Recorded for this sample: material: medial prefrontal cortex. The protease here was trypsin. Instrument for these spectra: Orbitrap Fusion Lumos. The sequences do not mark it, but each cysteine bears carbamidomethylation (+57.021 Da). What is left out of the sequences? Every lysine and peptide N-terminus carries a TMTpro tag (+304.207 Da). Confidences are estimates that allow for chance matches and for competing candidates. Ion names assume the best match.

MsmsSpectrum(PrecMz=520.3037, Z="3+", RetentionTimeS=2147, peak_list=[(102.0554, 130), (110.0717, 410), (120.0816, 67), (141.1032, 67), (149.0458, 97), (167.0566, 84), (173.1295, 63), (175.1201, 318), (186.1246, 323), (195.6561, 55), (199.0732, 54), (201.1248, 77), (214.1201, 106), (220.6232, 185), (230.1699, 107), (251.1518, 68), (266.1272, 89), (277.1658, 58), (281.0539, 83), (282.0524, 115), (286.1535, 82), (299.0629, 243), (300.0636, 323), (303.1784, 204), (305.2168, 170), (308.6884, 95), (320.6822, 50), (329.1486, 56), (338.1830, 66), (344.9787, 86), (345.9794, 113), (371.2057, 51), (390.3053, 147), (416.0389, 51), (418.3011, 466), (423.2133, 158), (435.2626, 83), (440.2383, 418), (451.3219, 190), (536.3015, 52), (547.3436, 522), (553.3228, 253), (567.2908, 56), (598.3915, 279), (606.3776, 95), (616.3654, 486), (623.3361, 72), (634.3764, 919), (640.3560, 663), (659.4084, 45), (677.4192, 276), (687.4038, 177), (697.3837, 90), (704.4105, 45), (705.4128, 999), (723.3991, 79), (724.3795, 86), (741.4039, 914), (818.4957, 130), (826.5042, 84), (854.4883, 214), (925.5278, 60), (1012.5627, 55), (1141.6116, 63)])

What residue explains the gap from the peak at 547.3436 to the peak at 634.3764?
Between the peaks lies a gap of 87.0328, matching serine (S), for which the residue mass is 87.0320.

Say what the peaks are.
- y1 +R, 175.1201
- y2 +Q, 303.1784
- y3 +H, 440.2383
- y3^2+, 220.6232
- y4 +L, 553.3228
- y4^2+, 277.1658
- y5 +S, 640.3560
- y5^2+, 320.6822
- y6 +T, 741.4039
- y6^2+, 371.2057
- y7 +L, 854.4883
- y8 +A, 925.5278
- y9 +S, 1012.5627
- y10 +E, 1141.6116
- b1 +I, 418.3011
- b2 +E, 547.3436
- b3 +S, 634.3764
- b4 +A, 705.4128
- b5 +L, 818.4957
- y2-17, 286.1535
- y3-17, 423.2133
- y4-17, 536.3015
- y6-18, 723.3991
- y6-17, 724.3795
- b3-18, 616.3654
- b4-18, 687.4038
- a1, 390.3053
- a3, 606.3776
- a4, 677.4192
- int(SL-28), 173.1295
- int(SL), 201.1248
- int(LH), 251.1518
- int(HQ), 266.1272
- int(SLH), 338.1830
- E immonium, 102.0554
- H immonium, 110.0717
- intact tag, 305.2168

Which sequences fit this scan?
IESALTSLHQR, probability 0.99

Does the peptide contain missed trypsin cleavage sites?
The peptide contains none.